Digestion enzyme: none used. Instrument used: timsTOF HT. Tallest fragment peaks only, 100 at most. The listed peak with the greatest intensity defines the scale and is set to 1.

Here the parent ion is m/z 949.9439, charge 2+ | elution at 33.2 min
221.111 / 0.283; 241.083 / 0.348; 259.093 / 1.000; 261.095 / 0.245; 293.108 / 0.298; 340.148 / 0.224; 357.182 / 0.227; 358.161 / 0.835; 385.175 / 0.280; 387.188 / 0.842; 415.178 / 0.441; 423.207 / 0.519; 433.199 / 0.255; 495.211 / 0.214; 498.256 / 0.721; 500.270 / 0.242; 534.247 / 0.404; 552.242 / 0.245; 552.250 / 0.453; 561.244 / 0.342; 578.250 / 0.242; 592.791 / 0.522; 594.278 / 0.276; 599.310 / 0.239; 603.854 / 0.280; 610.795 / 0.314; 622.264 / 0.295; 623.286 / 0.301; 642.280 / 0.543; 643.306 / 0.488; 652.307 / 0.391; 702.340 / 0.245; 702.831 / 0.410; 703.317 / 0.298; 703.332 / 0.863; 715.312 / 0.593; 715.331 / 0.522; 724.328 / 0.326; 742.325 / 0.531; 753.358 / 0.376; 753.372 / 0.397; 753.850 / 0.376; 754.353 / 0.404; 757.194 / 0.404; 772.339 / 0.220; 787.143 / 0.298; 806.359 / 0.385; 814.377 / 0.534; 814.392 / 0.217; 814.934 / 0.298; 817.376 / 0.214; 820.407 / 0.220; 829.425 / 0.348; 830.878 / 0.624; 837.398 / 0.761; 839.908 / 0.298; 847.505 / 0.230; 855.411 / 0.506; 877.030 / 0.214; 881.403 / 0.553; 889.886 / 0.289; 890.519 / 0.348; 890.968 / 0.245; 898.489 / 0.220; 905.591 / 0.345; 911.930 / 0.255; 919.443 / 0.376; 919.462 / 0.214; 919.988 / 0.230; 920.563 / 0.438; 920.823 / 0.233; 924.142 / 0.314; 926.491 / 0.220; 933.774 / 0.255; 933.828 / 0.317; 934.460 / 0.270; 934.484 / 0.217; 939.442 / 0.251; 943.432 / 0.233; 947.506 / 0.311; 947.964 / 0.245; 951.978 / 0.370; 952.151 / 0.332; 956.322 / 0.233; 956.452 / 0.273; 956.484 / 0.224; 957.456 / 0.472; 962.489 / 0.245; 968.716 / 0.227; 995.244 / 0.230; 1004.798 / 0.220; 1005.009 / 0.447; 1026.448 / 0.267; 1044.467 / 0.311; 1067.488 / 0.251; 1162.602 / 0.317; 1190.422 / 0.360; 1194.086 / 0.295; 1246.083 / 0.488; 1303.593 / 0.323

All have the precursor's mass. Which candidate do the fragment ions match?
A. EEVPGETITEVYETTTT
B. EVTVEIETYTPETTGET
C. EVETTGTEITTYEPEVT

A, i.e. EEVPGETITEVYETTTT. How many b and y ions match? 12 for A, 0 for B and 2 for C.

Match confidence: almost certain, 99%
What each peak is:
- y(2), 221.111
- y(4), 423.207
- y(5), 552.250
- y(6), 715.312
- y(7), 814.377
- y(8), 943.432
- y(9), 1044.467
- b(2), 259.093
- b(3), 358.161
- b(7), 742.325
- b(8), 855.411
- b(9), 956.452
- y(5)-H2O, 534.247
- y(9)-H2O, 1026.448
- b(2)-H2O, 241.083
- b(3)-H2O, 340.148
- b(8)-H2O, 837.398
- b(10)-H2O, 1067.488
- internal-PGETI, 498.256